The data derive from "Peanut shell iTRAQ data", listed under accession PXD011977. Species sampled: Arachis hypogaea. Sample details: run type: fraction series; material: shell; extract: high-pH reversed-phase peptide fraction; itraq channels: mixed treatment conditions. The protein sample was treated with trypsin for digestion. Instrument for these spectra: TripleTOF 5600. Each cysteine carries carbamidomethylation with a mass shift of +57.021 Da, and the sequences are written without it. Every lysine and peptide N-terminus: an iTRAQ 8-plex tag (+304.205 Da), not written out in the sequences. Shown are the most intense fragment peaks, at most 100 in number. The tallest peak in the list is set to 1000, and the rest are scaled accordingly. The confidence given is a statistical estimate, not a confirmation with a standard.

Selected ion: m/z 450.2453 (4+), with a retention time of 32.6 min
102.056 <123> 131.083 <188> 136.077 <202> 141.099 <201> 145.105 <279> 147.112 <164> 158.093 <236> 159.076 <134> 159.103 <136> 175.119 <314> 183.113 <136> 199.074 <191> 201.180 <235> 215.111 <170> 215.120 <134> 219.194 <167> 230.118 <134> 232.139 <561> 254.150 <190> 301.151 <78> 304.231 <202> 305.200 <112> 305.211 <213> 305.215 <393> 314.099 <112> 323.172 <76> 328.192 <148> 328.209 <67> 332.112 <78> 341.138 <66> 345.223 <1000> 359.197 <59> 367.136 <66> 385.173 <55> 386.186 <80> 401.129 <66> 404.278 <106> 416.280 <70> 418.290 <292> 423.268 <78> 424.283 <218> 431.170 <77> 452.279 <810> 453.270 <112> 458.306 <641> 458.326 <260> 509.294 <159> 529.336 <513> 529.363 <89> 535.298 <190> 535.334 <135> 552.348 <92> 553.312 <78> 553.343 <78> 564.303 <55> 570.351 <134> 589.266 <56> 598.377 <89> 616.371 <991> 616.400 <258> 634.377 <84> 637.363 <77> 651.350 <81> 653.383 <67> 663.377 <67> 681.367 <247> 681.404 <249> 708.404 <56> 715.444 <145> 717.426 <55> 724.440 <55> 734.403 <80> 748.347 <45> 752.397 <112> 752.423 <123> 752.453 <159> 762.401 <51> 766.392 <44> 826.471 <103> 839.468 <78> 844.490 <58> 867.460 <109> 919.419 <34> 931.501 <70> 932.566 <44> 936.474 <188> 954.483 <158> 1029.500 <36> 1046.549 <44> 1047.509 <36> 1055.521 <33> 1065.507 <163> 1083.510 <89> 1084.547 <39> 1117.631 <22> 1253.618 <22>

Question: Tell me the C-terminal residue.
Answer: R = arginine.

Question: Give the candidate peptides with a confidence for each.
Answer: FTQAN[Deamidated]SEVSALLGR
P(correct): 95%

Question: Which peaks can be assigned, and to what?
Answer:
y1-NH3	158.09
int(SA)	159.08
y1	175.12
y2-NH3	215.11
y2	232.14
int(TQA)	301.15
cleaved tag	305.21
y3-NH3	328.19
y3	345.22
a1	424.28
b1	452.28
y4	458.31
y5	529.34
y6-H2O	598.38
y6	616.37
a3	653.38
b3-H2O	663.38
y7	715.44
b4-H2O	734.40
b4	752.42
y8-H2O	826.47
y8	844.49
b5	867.46
b6-H2O	936.47
b6	954.48
y10	1046.55
a7	1055.52
b7-H2O	1065.51
b7	1083.51

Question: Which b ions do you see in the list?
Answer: b1, b4, b5, b6 and b7.

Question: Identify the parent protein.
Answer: ATP synthase subunit beta (Ahy_B09g099922, A0A444XW75), residues 352 to 365 (shared; other genes: 1).